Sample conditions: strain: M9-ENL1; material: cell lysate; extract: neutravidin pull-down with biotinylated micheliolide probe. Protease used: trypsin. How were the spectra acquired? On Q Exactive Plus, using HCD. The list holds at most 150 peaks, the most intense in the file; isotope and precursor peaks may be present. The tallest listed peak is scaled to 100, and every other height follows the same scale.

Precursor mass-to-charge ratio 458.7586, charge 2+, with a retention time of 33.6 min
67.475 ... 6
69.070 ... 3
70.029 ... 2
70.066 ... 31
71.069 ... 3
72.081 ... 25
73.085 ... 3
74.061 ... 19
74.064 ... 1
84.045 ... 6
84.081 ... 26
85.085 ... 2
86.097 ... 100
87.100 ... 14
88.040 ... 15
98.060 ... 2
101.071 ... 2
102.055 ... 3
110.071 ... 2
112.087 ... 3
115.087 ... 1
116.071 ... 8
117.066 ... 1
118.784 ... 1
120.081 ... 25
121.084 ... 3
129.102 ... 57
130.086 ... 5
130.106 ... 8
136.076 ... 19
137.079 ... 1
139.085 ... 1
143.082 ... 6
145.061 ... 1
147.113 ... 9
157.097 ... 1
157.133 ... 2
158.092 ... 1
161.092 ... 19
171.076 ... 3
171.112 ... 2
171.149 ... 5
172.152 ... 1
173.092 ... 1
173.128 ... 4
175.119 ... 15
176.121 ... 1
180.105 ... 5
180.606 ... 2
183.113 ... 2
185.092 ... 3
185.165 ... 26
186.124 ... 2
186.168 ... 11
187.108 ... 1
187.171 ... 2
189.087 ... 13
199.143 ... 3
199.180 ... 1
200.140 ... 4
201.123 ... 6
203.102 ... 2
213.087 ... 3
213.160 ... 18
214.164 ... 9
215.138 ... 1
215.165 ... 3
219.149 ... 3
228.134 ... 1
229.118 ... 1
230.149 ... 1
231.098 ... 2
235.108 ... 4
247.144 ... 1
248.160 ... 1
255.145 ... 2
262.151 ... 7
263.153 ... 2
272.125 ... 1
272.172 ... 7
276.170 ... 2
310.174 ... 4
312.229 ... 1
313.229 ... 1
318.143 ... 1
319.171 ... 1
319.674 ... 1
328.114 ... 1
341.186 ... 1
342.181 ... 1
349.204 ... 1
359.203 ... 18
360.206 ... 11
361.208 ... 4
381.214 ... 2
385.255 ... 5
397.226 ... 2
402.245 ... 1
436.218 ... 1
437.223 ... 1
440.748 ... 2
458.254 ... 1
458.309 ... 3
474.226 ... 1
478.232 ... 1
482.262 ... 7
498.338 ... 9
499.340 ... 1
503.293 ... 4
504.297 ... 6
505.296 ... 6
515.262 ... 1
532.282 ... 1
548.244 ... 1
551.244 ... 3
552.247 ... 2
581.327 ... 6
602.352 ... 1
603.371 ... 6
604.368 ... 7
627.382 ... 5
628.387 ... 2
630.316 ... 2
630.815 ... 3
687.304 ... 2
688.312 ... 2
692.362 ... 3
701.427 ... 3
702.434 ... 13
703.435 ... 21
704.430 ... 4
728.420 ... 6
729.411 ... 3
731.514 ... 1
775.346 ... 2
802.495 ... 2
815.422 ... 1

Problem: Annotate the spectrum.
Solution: [(175.12, "y1 +R"), (272.17, "y2 +P"), (385.26, "y3 +L"), (498.34, "y4 +L"), (627.38, "y5 +E"), (189.09, "b2 +ST"), (158.09, "y1-NH3"), (255.15, "y2-NH3"), (171.08, "b2-H2O"), (272.13, "b3-H2O"), (161.09, "a2"), (70.07, "P immonium"), (74.06, "T immonium"), (84.05, "E-H2O immonium"), (86.10, "L/I immonium"), (102.06, "E immonium"), (112.09, "R-NH3 immonium"), (71.07, "P immonium M+1"), (87.10, "L/I immonium M+1"), (176.12, "y1 M+1"), (499.34, "y4 M+1"), (628.39, "y5 M+1")]

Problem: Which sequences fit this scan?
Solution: STTELLPR
Estimated probability: 99%
Not ruled out: none close

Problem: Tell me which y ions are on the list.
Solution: y1, y2, y3, y4 and y5.

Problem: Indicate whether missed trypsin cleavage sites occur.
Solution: Zero missed sites.